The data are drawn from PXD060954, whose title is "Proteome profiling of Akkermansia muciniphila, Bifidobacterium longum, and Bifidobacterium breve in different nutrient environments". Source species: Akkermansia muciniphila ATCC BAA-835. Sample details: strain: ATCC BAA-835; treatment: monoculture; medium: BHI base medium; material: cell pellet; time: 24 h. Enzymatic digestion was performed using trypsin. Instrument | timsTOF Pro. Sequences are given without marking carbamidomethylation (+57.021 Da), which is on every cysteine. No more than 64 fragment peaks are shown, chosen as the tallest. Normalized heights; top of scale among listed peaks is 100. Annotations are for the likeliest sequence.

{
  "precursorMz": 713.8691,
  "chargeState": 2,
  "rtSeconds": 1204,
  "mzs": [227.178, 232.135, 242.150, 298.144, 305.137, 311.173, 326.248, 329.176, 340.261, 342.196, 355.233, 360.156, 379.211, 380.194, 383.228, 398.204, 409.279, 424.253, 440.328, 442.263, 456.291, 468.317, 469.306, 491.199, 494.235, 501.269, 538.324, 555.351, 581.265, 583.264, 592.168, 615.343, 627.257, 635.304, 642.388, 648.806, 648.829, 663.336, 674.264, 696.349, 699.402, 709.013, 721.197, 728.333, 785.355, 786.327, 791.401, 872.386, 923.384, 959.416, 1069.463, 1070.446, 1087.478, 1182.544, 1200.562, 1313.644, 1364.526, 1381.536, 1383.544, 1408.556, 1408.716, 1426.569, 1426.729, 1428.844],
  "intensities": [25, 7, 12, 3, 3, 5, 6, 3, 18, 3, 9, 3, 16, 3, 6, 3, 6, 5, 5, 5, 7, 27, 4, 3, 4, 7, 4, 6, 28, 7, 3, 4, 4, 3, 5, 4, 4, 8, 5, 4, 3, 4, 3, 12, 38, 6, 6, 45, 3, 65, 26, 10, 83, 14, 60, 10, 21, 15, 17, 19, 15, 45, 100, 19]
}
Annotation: 379.211 y3; 494.235 y4; 581.265 y5; 728.333 y6; 785.355 y7; 872.386 y8; 959.416 y9; 1087.478 y10; 1200.562 y11; 1313.644 y12; 227.178 b2; 340.261 b3; 468.317 b4; 555.351 b5; 642.388 b6; 699.402 b7; 1069.463 y10-H2O; 1070.446 y10-NH3; 1182.544 y11-H2O; 648.806 y12-NH3 2+; 538.324 b5-NH3; 1426.729 parent; 242.150 LQ internal; 355.233 LLQ internal; 442.263 LLQS internal
Peptide call: LLLQSSGFSDFGR [high]
Monoisotopic mass: 1425.7252 Da
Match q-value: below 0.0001
Observed mass: 1425.724 Da